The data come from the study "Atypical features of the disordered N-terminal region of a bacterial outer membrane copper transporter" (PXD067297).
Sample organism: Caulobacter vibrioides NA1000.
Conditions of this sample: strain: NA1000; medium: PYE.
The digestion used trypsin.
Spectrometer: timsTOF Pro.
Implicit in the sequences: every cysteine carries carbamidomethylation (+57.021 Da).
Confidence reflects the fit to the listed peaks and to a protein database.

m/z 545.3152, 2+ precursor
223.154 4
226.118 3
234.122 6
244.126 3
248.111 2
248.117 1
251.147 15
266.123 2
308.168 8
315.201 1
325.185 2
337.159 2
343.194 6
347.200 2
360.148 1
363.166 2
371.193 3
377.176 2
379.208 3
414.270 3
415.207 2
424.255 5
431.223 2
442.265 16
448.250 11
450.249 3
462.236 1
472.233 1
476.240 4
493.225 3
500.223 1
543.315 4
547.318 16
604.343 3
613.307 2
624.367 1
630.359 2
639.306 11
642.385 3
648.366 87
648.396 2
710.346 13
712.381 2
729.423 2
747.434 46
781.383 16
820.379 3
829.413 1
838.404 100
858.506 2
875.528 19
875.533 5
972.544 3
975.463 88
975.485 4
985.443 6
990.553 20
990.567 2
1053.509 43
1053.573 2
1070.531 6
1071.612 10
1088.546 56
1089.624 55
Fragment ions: 347.200 -> y3, 448.250 -> y4, 547.318 -> y5, 648.366 -> y6, 747.434 -> y7, 875.533 -> y8, 990.553 -> y9, 343.194 -> b3, 442.265 -> b4, 543.315 -> b5, 642.385 -> b6, 431.223 -> y4-NH3, 630.359 -> y6-H2O, 729.423 -> y7-H2O, 858.506 -> y8-NH3, 972.544 -> y9-H2O, 325.185 -> b3-H2O, 424.255 -> b4-H2O, 624.367 -> b6-H2O, 315.201 -> a3, 414.270 -> a4, 1089.624 -> p
Possible sequences:
- VDKVTVTATR (prob. 0.99)
Modified residues: none | Formula: C46H84N14O16 | Calculated monoisotopic mass: 1088.6190 Da | Error: -2.9 ppm | Share of listed intensity explained: 39% | From protein: TonB-dependent outer membrane channel HutA (hutA, A0A0H3CA06) | Protein positions: 36-45 | Organism: Caulobacter vibrioides